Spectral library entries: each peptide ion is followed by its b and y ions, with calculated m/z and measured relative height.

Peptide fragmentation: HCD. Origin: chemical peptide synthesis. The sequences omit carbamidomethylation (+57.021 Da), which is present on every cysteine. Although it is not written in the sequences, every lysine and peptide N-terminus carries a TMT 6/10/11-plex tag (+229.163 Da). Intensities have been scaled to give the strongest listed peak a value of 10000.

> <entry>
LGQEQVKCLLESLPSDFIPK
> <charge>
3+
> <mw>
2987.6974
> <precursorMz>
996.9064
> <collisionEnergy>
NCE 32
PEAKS
(343.254, 667) b1
(376.276, 400) y1
(400.276, 133) b2
(473.328, 10000) y2
(516.800, 400) y7²⁺
(528.334, 267) b3
(573.342, 133) y8²⁺
(586.413, 667) y3
(621.385, 667) b7²⁺
(657.377, 267) b4
(701.400, 667) b8²⁺
(733.481, 1200) y4
(757.942, 1466) b9²⁺
(785.435, 267) b5
(814.484, 1866) b10²⁺
(848.508, 267) y5
(879.005, 2666) b11²⁺
(884.504, 267) b6
(922.521, 3999) b12²⁺
(935.540, 267) y6
(979.063, 4268) b13²⁺
(1032.593, 3867) y7
(1053.108, 133) y14²⁺
(1071.106, 133) b15²⁺
(1128.619, 1067) b16²⁺
(1145.677, 267) y8
(1202.153, 533) b17²⁺
(1232.709, 400) y9
(1258.695, 667) b18²⁺
(1361.751, 133) y10

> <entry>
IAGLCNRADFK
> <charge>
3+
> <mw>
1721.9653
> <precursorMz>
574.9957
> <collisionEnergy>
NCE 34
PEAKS
(343.254, 2856) b1
(376.276, 2856) y1
(471.313, 1428) b3
(507.789, 2856) b7²⁺
(523.344, 8569) y2
(584.397, 4285) b4
(600.821, 10000) b9²⁺
(638.371, 2856) y3
(655.348, 1428) y9²⁺
(690.866, 4285) y10²⁺
(709.408, 2856) y4

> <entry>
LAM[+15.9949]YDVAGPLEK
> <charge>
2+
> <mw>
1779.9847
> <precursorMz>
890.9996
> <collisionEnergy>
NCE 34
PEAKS
(343.254, 9331) b1
(376.276, 10000) y1
(414.291, 6665) b2
(505.318, 3333) y2
(561.327, 2000) b3
(715.455, 6001) y4
(724.390, 667) b4
(772.477, 10000) y5
(839.417, 6001) b5
(843.514, 9331) y6
(938.485, 2000) b6
(942.582, 7998) y7
(1009.523, 2666) b7
(1057.609, 2666) y8
(1066.544, 2000) b8
(1220.672, 2666) y9
(1405.724, 1333) b11
(1438.745, 1333) y11

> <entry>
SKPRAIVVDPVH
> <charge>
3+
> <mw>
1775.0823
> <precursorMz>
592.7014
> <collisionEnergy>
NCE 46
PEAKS
(156.077, 10000) y1
(255.145, 400) y2
(317.202, 100) b1
(337.734, 200) b2²⁺
(352.198, 200) y3
(464.311, 600) b4²⁺
(499.829, 300) b5²⁺
(556.371, 800) b6²⁺
(605.905, 700) b7²⁺
(655.440, 400) b8²⁺
(674.460, 200) b2
(712.953, 1899) b9²⁺
(761.479, 100) b10²⁺
(1424.899, 100) b9

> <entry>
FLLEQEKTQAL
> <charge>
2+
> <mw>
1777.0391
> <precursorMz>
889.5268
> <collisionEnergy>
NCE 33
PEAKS
(132.102, 200) y1
(331.198, 200) y3
(377.239, 8198) b1
(432.245, 100) y4
(490.323, 7002) b2
(603.407, 4800) b3
(673.908, 4399) b7²⁺
(724.432, 3799) b8²⁺
(732.449, 4199) b4
(788.461, 10000) b9²⁺
(823.980, 8599) b10²⁺
(860.508, 1801) b5
(918.546, 1700) y6
(989.551, 2000) b6
(1046.604, 2400) y7
(1175.647, 2500) y8
(1288.731, 2300) y9
(1346.808, 400) b7
(1401.815, 1899) y10
(1447.856, 200) b8